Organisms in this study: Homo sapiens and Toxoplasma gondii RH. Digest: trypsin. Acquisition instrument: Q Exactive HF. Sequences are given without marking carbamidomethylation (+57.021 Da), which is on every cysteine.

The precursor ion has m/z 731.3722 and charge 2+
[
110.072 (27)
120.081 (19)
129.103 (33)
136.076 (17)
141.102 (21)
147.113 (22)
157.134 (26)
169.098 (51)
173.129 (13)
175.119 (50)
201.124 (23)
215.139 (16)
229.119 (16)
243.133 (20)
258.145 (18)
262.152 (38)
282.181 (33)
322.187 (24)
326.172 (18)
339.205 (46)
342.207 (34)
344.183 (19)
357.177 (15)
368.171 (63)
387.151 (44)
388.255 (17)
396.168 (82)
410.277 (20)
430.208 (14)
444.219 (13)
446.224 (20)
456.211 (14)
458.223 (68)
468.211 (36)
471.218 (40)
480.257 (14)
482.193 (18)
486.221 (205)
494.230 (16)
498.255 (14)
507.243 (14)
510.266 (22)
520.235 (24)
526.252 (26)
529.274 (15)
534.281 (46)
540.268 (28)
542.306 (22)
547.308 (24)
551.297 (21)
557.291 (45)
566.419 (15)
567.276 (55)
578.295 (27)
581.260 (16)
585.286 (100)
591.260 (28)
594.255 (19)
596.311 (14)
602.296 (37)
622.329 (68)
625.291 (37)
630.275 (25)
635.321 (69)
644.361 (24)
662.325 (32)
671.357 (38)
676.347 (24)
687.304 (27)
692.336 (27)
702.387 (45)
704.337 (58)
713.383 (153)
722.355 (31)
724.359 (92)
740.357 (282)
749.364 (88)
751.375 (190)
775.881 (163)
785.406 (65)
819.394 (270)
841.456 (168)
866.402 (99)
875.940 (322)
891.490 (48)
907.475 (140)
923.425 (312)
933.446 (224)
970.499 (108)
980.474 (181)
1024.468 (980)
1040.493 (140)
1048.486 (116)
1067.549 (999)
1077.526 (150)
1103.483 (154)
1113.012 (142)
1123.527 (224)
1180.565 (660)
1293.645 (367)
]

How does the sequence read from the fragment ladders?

Given a precursor m/z of 731.3722 and a charge of 2+, the neutral mass equals 1460.730 Da.

y ions in order from the C-terminus, measured from water plus a proton (19.018):
y1 175.119: +156.101 = R
y2 322.187: +147.068 = F
y4 480.257: +158.070 = a gap consistent with A + S, or G + T
y5 551.297: +71.040 = A
y6 622.329: +71.032 = A
y7 751.375: +129.046 = E
y8 866.402: +115.027 = D
y9 923.425: +57.023 = G
y10 1024.468: +101.043 = T
y11 1123.527: +99.059 = V
y12 1180.565: +57.038 = G
y13 1293.645: +113.080 = L/I
Step from the last y ion to MH+: 168.09 = a gap consistent with A + P

The b series goes from the N-terminus, and its starting value is a proton (1.007):
b2 169.098: +168.091 = a gap consistent with A + P
b3 282.181: +113.083 = L/I
b4 339.205: +57.024 = G

What the steps support is <168.091>LGVTGDEAA<158.070>FR; they leave the rest open. Any L could be I.

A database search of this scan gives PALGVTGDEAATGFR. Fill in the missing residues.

168.091 Da is PA, whose residues add up to 168.090.
158.070 Da is TG, whose residues add up to 158.069.
The whole peptide comes to 1460.726 Da, against 1460.730 measured.

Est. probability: 99%
Fragment ions:
immonium F 120.081
a2 141.102
b2 169.098
y1 175.119
internal GVT 258.145
b3 282.181
y2 322.187
b4 339.205
internal DEAA 387.151
y4 480.257
y5 551.297
y6 622.329
precursor-H2O++ 722.355
y7 751.375
y8 866.402
y9 923.425
y10 1024.468
y11 1123.527
y12 1180.565
y13 1293.645